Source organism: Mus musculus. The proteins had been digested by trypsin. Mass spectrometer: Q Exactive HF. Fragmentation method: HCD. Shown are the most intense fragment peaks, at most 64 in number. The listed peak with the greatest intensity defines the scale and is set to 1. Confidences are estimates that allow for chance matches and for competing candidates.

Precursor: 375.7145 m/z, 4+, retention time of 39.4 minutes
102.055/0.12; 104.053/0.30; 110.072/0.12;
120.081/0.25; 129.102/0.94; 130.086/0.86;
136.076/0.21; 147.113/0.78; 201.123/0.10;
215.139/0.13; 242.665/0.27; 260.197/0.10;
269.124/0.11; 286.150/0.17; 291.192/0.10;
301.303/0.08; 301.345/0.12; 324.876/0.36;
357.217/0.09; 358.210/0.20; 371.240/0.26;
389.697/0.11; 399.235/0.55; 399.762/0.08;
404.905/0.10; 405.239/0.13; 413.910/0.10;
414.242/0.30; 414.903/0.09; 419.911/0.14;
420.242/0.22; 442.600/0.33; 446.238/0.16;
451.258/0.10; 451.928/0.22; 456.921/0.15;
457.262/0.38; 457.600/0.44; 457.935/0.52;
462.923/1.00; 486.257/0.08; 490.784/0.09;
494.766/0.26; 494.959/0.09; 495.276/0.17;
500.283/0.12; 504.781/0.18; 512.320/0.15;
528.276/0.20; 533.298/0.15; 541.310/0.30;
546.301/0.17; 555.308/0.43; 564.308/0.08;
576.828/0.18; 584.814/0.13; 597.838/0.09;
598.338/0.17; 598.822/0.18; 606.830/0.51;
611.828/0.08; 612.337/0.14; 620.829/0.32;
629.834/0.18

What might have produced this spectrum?
* IERLPLERNTMK [0.99]

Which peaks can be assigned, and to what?
147.11 y1; 389.70 y6^2+; 446.24 y7^2+; 494.77 y8^2+; 419.91 y10^3+; 462.92 y11^3+; 399.24 b3; 512.32 b4; 129.10 y1-H2O; 130.09 y1-NH3; 486.26 y8-NH3^2+; 215.14 a2; 371.24 a3; 102.06 Imm-E; 104.05 Imm-M; 420.24 y10^3+ isotope

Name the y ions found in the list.
y1, y6, y7, y8, y10 and y11.